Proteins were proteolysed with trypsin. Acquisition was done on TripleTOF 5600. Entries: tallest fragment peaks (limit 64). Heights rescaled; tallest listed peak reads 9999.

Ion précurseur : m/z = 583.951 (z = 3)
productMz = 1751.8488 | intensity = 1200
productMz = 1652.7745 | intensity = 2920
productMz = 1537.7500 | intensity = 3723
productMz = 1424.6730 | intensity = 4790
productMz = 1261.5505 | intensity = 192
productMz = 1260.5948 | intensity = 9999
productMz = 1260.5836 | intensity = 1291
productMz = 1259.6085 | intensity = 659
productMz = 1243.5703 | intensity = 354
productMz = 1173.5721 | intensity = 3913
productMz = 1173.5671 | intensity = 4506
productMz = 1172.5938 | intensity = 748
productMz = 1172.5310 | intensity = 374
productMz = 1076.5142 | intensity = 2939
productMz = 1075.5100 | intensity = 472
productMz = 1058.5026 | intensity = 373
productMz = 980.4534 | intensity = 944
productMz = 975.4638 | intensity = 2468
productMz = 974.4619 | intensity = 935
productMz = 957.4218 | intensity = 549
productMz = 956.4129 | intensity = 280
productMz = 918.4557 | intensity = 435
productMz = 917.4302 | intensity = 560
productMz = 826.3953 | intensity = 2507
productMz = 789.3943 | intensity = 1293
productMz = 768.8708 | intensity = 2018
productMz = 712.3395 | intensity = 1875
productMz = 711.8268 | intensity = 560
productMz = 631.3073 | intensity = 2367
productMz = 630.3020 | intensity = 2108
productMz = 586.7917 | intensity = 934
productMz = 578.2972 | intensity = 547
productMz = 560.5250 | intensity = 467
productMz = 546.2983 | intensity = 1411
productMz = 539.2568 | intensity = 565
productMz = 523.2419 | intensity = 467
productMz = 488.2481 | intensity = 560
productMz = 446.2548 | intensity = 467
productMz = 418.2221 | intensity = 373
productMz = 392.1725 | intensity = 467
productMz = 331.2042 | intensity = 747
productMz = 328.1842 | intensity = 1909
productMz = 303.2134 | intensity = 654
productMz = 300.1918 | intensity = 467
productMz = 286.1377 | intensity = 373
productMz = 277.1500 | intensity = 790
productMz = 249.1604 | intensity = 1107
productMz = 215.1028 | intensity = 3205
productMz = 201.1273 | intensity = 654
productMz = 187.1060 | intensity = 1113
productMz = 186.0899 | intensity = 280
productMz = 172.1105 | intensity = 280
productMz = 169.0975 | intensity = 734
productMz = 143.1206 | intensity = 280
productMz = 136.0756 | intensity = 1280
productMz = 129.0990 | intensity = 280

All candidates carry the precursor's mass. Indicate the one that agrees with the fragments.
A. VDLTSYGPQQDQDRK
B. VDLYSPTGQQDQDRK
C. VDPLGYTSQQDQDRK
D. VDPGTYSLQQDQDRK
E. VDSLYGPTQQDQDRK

B, peptide VDLYSPTGQQDQDRK. Matched b and y ions by option: 7 for A, 12 for B, 5 for C, 5 for D and 6 for E.

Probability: 0.99
Peak assignments: b2 215.10; y11++ 630.30; b3 328.18; y4 546.30; y6 789.39; immonium Y 136.08; a2 187.11; y8 974.46; y10++ 586.79; y11 1259.61; y2 303.21; y12++ 711.83; y7 917.43; y8-NH3 957.42; y9 1075.51; a3 300.19; internal SPT 286.14; y9-NH3 1058.50